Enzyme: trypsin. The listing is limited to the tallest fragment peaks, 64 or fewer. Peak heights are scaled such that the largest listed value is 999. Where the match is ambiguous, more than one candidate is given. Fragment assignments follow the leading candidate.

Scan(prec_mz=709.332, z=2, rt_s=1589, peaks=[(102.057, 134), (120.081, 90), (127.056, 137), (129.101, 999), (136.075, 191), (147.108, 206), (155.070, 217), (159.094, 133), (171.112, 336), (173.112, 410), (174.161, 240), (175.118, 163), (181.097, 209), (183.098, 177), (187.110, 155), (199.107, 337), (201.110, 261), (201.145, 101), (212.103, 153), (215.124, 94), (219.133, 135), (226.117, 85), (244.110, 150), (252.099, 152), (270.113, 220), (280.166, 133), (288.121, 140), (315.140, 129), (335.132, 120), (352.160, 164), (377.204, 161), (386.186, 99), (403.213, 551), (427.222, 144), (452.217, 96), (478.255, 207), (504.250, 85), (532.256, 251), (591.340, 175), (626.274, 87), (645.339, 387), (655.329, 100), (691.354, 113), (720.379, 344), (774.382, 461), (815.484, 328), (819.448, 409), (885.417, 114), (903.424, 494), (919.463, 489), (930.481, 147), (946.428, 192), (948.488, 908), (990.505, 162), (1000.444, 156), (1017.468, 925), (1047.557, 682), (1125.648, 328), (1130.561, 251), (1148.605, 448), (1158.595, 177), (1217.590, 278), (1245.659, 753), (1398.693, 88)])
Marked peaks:
175.118 y1 +R
403.213 y3 +PM
532.256 y4 +E
645.339 y5 +L
774.382 y6 +E
903.424 y7 +E
452.217 y7++
1017.468 y8 +N
1130.561 y9 +L
1217.590 y10 +S
288.121 b3 +EAS
386.186 y3-NH3
885.417 y7-H2O
1000.444 y8-NH3
626.274 b6-H2O
102.057 a1
Interpretation: EASLNEELEPMR, probability 99%
Monoisotopic mass: 1416.6555 Da
Cleavages seen: 9 of 11
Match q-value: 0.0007